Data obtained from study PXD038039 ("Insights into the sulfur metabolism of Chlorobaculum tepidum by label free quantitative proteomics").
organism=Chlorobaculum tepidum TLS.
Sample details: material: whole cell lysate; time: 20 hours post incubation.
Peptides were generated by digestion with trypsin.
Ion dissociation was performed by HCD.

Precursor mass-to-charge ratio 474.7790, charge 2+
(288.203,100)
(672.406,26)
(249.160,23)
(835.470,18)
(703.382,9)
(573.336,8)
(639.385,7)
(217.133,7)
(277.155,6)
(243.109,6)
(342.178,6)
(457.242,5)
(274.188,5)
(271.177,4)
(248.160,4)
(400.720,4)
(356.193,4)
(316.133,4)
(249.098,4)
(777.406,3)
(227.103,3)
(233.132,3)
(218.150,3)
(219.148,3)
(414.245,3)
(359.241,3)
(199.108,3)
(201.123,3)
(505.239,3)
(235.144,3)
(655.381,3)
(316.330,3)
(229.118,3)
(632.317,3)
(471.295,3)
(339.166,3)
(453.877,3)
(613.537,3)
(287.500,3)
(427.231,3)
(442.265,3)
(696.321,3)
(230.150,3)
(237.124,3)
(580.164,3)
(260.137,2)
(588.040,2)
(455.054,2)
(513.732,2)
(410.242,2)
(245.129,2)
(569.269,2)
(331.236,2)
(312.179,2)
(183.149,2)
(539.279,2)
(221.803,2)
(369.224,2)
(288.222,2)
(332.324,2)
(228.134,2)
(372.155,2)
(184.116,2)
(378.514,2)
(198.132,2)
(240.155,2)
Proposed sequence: IYVNQLAK [confident, 99%]
Chemical formula: C44H73N11O12 | Calculated monoisotopic mass: 947.5440 Da | Explained intensity: 30% | Backbone bonds with an ion: 6 of 7 | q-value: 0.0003 | Neutral mass: 947.543 Da
Fragment ions: 218.150 is y2 | 331.236 is y3 | 230.150 is y4++ | 573.336 is y5 | 672.406 is y6 | 835.470 is y7 | 277.155 is b2 | 201.123 is y2-NH3 | 442.265 is y4-NH3 | 655.381 is y6-NH3 | 249.160 is a2 | 342.178 is int VNQ | 356.193 is int NQL | 427.231 is int NQLA | 505.239 is int YVNQ